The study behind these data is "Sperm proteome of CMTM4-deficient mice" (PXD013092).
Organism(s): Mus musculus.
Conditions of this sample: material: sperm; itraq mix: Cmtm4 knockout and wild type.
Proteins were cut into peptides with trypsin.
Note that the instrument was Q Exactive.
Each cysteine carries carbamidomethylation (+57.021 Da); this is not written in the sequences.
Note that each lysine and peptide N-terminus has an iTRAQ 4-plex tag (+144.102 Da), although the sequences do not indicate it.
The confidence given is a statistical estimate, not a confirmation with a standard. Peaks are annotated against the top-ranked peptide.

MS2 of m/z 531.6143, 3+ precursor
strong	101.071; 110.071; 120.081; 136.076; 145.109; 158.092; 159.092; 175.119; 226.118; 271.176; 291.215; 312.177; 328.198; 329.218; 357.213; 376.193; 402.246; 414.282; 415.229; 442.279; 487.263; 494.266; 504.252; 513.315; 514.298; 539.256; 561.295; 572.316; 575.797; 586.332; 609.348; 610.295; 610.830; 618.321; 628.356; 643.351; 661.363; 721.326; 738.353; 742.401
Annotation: y(1) at 175.119 | y(3) at 376.193 | y(4) at 539.256 | y(5) at 610.295 | y(6) at 738.353 | b(3) at 442.279 | b(4) at 628.356 | b(5) at 742.401 | y(1)-17 at 158.092 | y(6)-17 at 721.326 | a(3) at 414.282 | Imm-Q at 101.071 | Imm-Y at 136.076 | Imm-W at 159.092 | whole tag at 145.109
Proposed sequence: PSLWNLQAYSNR [90%]
Precursor error: -1.1 ppm
Matched intensity: 42%
Backbone bonds with an ion: 8 of 11
Observed mass: 1591.821 Da